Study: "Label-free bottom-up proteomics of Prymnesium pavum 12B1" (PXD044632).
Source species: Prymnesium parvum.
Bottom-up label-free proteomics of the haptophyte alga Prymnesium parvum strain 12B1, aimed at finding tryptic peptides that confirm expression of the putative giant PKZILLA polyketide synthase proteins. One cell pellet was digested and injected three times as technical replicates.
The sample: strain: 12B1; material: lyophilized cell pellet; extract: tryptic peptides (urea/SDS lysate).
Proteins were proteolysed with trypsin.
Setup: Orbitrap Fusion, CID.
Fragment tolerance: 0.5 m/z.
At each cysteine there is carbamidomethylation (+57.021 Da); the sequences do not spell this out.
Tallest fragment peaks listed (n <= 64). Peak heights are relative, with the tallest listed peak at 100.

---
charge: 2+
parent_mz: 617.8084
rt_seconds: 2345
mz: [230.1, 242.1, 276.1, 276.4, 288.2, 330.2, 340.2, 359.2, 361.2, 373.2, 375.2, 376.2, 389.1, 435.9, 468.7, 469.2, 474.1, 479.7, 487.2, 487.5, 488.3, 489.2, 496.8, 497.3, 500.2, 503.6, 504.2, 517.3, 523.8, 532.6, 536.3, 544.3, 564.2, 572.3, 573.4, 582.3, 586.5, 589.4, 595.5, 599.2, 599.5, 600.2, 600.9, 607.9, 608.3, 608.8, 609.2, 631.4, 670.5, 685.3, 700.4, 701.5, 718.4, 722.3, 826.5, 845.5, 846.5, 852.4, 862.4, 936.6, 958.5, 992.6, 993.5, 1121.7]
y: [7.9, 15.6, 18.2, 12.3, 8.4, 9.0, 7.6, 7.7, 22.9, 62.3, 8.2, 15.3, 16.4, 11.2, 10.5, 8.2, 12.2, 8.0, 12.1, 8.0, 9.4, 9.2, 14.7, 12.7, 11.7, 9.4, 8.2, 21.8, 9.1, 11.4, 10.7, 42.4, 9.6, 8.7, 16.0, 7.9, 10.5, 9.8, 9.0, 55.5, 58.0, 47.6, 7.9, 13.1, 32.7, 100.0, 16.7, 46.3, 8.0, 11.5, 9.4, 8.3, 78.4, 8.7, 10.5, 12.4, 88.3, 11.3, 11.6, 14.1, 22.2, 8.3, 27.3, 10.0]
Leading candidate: IGAFQSSGNPTR
Posterior probability: 99%
Chemical formula: C52H83N17O18; Monoisotopic mass: 1233.6102 Da; Intensity explained: 49%; Bonds covered: 9 of 11; Precursor neutral mass: 1233.602 Da; Residues whose order the peaks leave open: G2-A3, T11-R12
Peaks accounted for:
  242.1 b3
  276.1 y2
  361.2 a4
  373.2 y3
  389.1 b4
  487.2 y4
  497.3 y9^2
  500.2 b5-NH3
  517.3 b5
  544.3 y5
  608.8 prec-H2O^2
  631.4 y6
  718.4 y7
  845.5 b9-NH3
  846.5 y8
  862.4 b9
  993.5 y9
  1121.7 y11